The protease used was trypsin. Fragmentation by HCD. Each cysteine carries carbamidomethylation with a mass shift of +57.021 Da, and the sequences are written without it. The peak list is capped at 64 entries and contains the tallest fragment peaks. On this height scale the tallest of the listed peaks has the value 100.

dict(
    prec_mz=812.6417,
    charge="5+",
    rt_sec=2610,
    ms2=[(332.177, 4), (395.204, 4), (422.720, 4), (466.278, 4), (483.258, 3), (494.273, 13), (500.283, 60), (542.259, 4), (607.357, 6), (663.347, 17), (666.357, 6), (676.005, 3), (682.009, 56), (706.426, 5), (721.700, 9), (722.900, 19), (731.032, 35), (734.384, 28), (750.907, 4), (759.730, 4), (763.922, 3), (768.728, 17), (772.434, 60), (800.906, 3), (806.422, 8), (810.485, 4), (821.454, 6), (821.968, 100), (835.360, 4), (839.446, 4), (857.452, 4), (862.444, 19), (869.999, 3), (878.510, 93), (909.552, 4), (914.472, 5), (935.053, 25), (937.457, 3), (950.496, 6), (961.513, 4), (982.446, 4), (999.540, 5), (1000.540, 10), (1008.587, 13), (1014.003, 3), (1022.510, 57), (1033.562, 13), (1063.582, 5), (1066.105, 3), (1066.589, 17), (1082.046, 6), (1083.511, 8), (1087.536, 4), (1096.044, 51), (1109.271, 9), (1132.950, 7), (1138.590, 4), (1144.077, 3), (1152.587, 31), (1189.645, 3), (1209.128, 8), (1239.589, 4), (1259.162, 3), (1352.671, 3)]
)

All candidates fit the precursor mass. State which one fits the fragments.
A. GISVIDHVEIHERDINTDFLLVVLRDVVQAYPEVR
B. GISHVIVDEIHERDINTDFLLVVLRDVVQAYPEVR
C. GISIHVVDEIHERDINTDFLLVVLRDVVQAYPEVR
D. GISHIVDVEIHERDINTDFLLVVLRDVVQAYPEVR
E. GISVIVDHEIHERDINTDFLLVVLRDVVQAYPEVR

Best fit: B
The counts of b and y ions that match are 35 for A, 39 for B, 37 for C, 37 for D and 35 for E.

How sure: very high, 99%
Assignments: y5++ 332.177, b4 395.204, y7-H2O++ 422.720, a5 466.278, y4-NH3 483.258, b5 494.273, y4 500.283, b6 607.357, y5 663.347, y11++ 666.357, b18+++ 682.009, b7 706.426, y12++ 722.900, b19+++ 731.032, y6 734.384, y13-NH3++ 763.922, b20+++ 768.728, y13++ 772.434, b14++ 800.906, b21+++ 806.422, b8 821.454, y14++ 821.968, b22+++ 839.446, b15++ 857.452, y7 862.444, y15-NH3++ 869.999, y15++ 878.510, b16++ 914.472, y16++ 935.053, b9 950.496, y8 961.513, y25+++ 999.540, b26+++ 1000.540, y17++ 1008.587, b18-NH3++ 1014.003, b18++ 1022.510, b27+++ 1033.562, b10 1063.582, y18++ 1066.105, b28+++ 1066.589, b19-NH3++ 1087.536, b19++ 1096.044, b29+++ 1109.271, b30+++ 1132.950, b20-NH3++ 1144.077, b20++ 1152.587, b21++ 1209.128